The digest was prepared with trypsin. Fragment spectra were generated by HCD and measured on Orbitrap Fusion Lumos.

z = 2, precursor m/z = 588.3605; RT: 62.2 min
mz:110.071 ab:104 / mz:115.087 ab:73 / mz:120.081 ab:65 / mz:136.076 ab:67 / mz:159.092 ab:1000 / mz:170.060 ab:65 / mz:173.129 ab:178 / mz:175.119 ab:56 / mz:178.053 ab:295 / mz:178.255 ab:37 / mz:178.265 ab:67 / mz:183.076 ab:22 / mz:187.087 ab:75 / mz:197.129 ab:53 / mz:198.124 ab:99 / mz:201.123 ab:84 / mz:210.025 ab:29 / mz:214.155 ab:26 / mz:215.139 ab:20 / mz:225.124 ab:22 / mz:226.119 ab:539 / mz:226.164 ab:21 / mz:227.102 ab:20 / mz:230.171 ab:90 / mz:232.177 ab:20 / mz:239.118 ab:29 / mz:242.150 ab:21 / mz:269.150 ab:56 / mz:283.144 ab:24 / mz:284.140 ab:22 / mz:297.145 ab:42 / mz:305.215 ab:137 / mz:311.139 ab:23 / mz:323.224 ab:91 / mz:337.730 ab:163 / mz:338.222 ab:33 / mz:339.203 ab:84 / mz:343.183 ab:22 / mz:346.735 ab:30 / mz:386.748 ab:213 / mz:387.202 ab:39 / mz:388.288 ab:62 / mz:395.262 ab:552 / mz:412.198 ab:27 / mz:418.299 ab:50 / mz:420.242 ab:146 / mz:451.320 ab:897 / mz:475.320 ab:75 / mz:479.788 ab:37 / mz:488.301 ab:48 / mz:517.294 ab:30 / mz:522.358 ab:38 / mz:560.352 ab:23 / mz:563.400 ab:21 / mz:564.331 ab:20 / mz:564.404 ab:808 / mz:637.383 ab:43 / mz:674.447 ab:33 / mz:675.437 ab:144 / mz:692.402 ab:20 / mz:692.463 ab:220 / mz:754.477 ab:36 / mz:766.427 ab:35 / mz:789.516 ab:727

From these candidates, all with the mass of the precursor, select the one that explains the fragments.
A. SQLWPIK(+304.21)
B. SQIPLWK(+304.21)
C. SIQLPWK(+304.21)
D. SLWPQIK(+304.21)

The answer is D, SLWPQIK(+304.21).

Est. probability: 95%
Marked peaks:
* 159.09 = immonium W
* 173.13 = a2
* 198.12 = internal PQ-CO
* 201.12 = b2
* 214.16 = internal QI-CO
* 226.12 = internal PQ
* 242.15 = internal QI
* 284.14 = internal WP
* 305.22 = intact tag
* 339.20 = internal PQI
* 386.75 = y4-NH3(2+)
* 387.20 = b3
* 395.26 = y4(2+)
* 412.20 = internal WPQ
* 451.32 = y1
* 479.79 = y5-NH3(2+)
* 488.30 = y5(2+)
* 564.40 = y2
* 674.45 = y3-H2O
* 675.44 = y3-NH3
* 692.46 = y3
* 789.52 = y4